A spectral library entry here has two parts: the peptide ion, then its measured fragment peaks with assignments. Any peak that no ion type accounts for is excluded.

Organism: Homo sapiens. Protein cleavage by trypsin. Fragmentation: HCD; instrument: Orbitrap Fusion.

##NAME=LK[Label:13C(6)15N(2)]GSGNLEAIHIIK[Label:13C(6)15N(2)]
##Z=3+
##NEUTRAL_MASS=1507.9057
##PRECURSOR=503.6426
mz=944.609, I=8, assignment=y8
mz=878.485, I=8, assignment=b9
mz=831.524, I=33, assignment=y7
mz=813.509, I=6, assignment=y7-18
mz=702.476, I=42, assignment=y6
mz=678.404, I=11, assignment=b7
mz=631.436, I=16, assignment=y5
mz=622.365, I=7, assignment=y12-17^2+i
mz=621.862, I=7, assignment=y12-17^2
mz=565.318, I=43, assignment=b6
mz=548.286, I=10, assignment=b6-17
mz=518.357, I=26, assignment=y4
mz=381.295, I=9, assignment=y3
mz=268.209, I=10, assignment=y2
mz=250.200, I=5, assignment=b2
mz=233.173, I=5, assignment=b2-17
mz=155.126, I=16, assignment=y1
mz=137.116, I=100, assignment=y1-18
Conf.: almost certain, 99%

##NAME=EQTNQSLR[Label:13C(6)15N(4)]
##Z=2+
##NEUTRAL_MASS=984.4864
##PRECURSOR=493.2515
mz=839.418, I=10, assignment=y7-17
mz=728.395, I=100, assignment=y6
mz=711.370, I=12, assignment=y6-17
mz=710.379, I=6, assignment=y6-18
mz=627.347, I=48, assignment=y5
mz=610.319, I=10, assignment=y5-17
mz=513.301, I=33, assignment=y4
mz=496.275, I=13, assignment=y4-17
mz=385.244, I=36, assignment=y3
mz=341.147, I=7, assignment=b3-18
mz=298.211, I=16, assignment=y2
mz=258.109, I=5, assignment=b2
mz=241.079, I=6, assignment=b2-17
mz=240.098, I=32, assignment=b2-18
mz=185.127, I=19, assignment=y1
Conf.: almost certain, 99%